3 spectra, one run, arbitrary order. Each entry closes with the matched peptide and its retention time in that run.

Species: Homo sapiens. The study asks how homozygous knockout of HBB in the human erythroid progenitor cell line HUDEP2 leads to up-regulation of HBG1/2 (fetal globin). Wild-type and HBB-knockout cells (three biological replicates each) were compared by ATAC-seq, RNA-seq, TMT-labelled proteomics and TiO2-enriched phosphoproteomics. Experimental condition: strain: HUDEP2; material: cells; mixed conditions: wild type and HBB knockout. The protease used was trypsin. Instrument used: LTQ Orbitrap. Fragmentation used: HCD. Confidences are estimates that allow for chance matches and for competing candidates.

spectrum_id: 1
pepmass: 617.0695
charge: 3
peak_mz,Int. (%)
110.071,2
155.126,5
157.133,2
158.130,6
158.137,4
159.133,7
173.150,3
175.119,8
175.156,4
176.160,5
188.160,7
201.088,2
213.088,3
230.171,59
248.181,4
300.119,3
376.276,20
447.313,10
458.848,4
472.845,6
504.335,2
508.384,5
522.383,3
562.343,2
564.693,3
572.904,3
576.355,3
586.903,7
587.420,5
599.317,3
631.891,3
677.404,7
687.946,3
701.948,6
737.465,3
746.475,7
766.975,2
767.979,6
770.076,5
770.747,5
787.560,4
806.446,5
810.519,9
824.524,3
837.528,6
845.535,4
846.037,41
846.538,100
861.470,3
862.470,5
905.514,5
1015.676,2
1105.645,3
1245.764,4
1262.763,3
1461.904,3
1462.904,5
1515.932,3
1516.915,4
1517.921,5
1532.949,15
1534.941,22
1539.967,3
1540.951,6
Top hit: [+229.1629]-K[+229.1629]K[+229.1629]VETEAK[+229.1629]
Conf.: 99%
Fragment matches: intact tag 230.171 | y1 376.276 | y2 447.313 | b2 2+ 472.845 | b3 2+ 522.383 | y3 576.355 | b4 2+ 586.903 | y7 2+ 631.891 | y4 677.404 | b6 2+ 701.948 | b7 2+ 737.465 | y5 806.446 | y6 905.514 | y7 1262.763
Recorded at 35.9 min

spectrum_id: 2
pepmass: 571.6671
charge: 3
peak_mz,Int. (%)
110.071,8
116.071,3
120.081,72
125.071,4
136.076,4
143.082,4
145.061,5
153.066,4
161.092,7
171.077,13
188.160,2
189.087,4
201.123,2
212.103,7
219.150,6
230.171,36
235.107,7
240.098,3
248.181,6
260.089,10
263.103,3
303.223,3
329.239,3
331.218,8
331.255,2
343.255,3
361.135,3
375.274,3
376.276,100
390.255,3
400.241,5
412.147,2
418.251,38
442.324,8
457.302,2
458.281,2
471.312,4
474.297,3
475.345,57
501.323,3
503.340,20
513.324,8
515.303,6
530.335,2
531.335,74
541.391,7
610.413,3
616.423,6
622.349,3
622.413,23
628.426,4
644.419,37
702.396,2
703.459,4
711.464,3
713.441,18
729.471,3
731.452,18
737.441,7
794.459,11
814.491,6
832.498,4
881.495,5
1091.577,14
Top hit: [+229.1629]-TSILSTSGDFVK[+229.1629]
Conf.: 99%
Fragment matches: immonium F 120.081 | internal SG 145.061 | internal ST-CO 161.092 | internal ST-H2O 171.077 | internal ST 189.087 | internal SI 201.123 | intact tag 230.171 | internal DF-CO 235.107 | internal SGD 260.089 | internal DF 263.103 | a1 303.223 | b1 331.218 | internal TSGD 361.135 | y1 376.276 | a2 390.255 | b2-H2O 400.241 | b2 418.251 | y2 475.345 | a3 503.340 | b3-H2O 513.324 | b3 531.335 | a4 616.423 | y3 622.413 | b4 644.419 | a5 703.459 | b5-H2O 713.441 | b5 731.452 | y4 737.441 | y5 794.459 | b6-H2O 814.491 | b6 832.498 | y6 881.495 | b9 1091.577
Recorded at 88.8 min

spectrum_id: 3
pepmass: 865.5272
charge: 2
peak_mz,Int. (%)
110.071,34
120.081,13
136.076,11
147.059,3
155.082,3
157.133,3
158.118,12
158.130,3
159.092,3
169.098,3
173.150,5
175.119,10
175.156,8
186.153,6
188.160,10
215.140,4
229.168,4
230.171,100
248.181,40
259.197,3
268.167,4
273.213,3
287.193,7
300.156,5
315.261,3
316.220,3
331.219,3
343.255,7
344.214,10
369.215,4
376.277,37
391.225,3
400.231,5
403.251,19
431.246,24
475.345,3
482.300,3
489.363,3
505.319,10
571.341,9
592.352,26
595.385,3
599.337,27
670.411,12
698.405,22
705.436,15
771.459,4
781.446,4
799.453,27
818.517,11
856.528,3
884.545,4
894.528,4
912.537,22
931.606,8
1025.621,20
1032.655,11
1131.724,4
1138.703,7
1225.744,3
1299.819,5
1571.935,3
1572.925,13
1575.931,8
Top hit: [+229.1629]-GGSPAVTLLISEK[+229.1629]
Conf.: 99%
Fragment matches: internal PA 169.098 | internal TL 215.140 | intact tag 230.171 | a1 259.197 | internal PAV 268.167 | b1 287.193 | a2 316.220 | b2 344.214 | internal PAVT 369.215 | y1 376.277 | a3 403.251 | b3 431.246 | internal PAVTL 482.300 | y2 505.319 | a5 571.341 | y3 592.352 | internal PAVTLL 595.385 | b5 599.337 | a6 670.411 | b6 698.405 | y4 705.436 | a7 771.459 | b7-H2O 781.446 | b7 799.453 | y5 818.517 | prec-H2O 2+ 856.528 | a8 884.545 | b8-H2O 894.528 | b8 912.537 | y6 931.606 | b9 1025.621 | y7 1032.655 | y8 1131.724 | b10 1138.703 | b11 1225.744 | y10 1299.819
Recorded at 100.0 min